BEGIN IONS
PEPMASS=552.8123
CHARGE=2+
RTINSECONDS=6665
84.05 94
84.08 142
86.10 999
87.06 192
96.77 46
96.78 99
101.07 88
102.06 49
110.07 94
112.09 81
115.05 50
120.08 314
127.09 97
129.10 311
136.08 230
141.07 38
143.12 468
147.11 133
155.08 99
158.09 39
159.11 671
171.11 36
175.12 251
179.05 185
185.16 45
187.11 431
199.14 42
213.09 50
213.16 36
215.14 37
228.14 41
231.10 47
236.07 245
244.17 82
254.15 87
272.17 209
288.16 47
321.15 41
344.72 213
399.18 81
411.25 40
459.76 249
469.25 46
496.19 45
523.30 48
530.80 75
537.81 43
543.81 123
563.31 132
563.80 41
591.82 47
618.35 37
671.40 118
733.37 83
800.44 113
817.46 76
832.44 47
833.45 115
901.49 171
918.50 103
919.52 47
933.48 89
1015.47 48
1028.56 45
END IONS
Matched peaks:
y1+ +R	175.12
y2+ +P	272.17
y5++ +FLR	344.72
y6+ +E	817.46
y7++ +T	459.76
b2+ +SV	187.11
b3+ +T	288.16
b7+	833.45
y1-NH3+	158.09
y3-NH3+	411.25
y5-NH3+	671.40
y6-NH3+	800.44
y7-NH3+	901.49
b4-H2O+	399.18
a2+	159.11
precursor-H2O++	543.81
internal-TE-H2O	213.09
internal-TE	231.10
Imm-E-H2O	84.05
Imm-L/I	86.10
Imm-E	102.06
Imm-R-NH3	112.09
Imm-F	120.08
Best match: SVTEFLRPR
Reliability: 0.99
Calculated monoisotopic mass: 1103.6087 Da
Matched intensity: 54%
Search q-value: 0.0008
Order not fixed by the main ion series: S1-V2, F5-R7

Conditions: Enzyme: trypsin. Spectra were acquired by HCD fragmentation; the instrument was Q Exactive.